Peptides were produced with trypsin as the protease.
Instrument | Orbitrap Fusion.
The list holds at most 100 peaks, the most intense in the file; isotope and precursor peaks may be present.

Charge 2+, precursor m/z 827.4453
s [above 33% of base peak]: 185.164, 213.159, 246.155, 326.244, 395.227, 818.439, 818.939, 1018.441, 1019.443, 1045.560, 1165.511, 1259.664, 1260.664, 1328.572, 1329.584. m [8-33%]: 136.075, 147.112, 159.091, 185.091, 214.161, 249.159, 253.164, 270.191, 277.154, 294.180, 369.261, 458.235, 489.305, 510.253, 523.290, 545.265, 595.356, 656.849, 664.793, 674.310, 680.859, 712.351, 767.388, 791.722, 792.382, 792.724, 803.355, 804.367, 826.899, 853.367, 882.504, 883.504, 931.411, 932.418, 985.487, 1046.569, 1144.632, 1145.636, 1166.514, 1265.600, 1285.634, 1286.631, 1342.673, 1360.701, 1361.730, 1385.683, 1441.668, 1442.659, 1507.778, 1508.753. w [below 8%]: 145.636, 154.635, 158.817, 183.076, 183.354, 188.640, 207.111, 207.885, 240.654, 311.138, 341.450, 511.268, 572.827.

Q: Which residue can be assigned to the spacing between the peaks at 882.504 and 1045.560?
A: With a residue mass of 163.063, tyrosine (Y) matches the gap of 163.056.

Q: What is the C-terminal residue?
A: The residue is lysine (K).

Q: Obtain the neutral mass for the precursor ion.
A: From (m/z − 1.00728) × 2 we get 1652.876 Da.

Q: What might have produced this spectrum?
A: IRVPESSLYVDTFK (confident)

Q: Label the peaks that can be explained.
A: 136.075 [imm. Y] | 147.112 [y1] | 253.164 [b2-NH3] | 270.191 [b2] | 277.154 [y2-NH3] | 294.180 [y2] | 369.261 [b3] | 395.227 [y3] | 510.253 [y4] | 523.290 [b9²⁺] | 572.827 [b10²⁺] | 595.356 [b5] | 680.859 [b12²⁺] | 818.439 [parent-H2O²⁺] | 818.939 [parent-H2O²⁺ iso1] | 882.504 [b8] | 883.504 [b8 iso1] | 1045.560 [b9] | 1046.569 [b9 iso1] | 1144.632 [b10] | 1145.636 [b10 iso1] | 1259.664 [b11] | 1260.664 [b11 iso1] | 1285.634 [y11] | 1286.631 [y11 iso1] | 1342.673 [b12-H2O] | 1360.701 [b12] | 1507.778 [b13]
Likely also present: VIIYFSQEESPDAR, 2+, precursor 827.41. Ions: 213.159 [b2] | 246.155 [y2] | 326.244 [b3] | 458.235 [y4] | 489.305 [b4] | 545.265 [y5] | 674.310 [y6] | 803.355 [y7] | 931.411 [y8] | 1018.441 [y9] | 1165.511 [y10] | 1328.572 [y11]